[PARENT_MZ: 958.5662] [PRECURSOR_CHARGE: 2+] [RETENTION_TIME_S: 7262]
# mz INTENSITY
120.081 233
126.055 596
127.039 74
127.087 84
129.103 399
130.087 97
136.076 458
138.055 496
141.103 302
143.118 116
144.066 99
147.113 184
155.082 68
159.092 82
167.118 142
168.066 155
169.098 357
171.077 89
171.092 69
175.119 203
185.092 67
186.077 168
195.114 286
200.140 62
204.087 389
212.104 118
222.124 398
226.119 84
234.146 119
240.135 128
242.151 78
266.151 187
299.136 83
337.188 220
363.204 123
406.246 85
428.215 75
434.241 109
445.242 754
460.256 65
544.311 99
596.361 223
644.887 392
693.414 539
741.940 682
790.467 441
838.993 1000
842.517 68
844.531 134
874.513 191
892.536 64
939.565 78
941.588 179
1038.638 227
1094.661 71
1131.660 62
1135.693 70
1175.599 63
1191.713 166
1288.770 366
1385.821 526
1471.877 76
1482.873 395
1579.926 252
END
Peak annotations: 147.11 -> y1+ +K; 234.15 -> y2+ +S; 445.24 -> y4+ +PN; 544.31 -> y5+ +V; 1094.66 -> y10+; 1191.71 -> y11+ +P; 596.36 -> y11++; 1288.77 -> y12+ +P; 644.89 -> y12++; 1385.82 -> y13+ +P; 693.41 -> y13++; 1482.87 -> y14+ +P; 741.94 -> y14++; 1579.93 -> y15+ +P; 790.47 -> y15++; 838.99 -> y16++ +P; 874.51 -> y17++ +A; 169.10 -> b2+ +AP; 240.14 -> b3+ +A; 337.19 -> b4+ +P; 434.24 -> b5+ +P; 1131.66 -> b12+; 1471.88 -> b15+ +IQV; 129.10 -> y1-H2O+; 130.09 -> y1-NH3+; 428.22 -> y4-NH3+; 222.12 -> b3-H2O+; 141.10 -> a2+; 406.25 -> a5+; 167.12 -> PP-CO internal; 195.11 -> PP internal; 212.10 -> PN internal; 242.15 -> IQ internal; 266.15 -> PAP internal; 299.14 -> PNS internal; 363.20 -> PAPP internal; 460.26 -> PAPPP internal
Peptide call: APAPPPPPPPIVIQVPNSK
Match probability: 99%
Competing matches: none found
Formula: C91H146N22O23 | Calculated monoisotopic mass: 1915.0931 Da | Matched intensity: 69% | Backbone bonds with an ion: 13 of 18 | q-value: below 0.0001 | Precursor neutral mass: 1915.118 Da

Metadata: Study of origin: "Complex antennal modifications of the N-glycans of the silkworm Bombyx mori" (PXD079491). This one is from Bombyx mori. The sample: extract: HILIC glycopeptide enrichment, trypsin in-solution digest. Digest: trypsin. Mass spectrometer Q Exactive HF, fragmentation HCD.